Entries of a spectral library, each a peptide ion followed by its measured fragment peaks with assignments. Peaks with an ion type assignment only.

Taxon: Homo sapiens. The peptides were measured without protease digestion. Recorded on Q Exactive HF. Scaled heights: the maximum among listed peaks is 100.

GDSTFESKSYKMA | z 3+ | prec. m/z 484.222
{102.056, 22} E immonium;
{104.053, 44} M immonium;
{120.081, 100} F immonium;
{136.076, 16} Y immonium;
{145.060, 31} a2;
{173.057, 43} b2;
{221.095, 24} y2;
{349.188, 14} y3;
{463.238, 15} y8-H2O++;
{545.767, 30} y9++;
{599.284, 16} y5;
{814.405, 19} y7
Conf.: very strong, 99%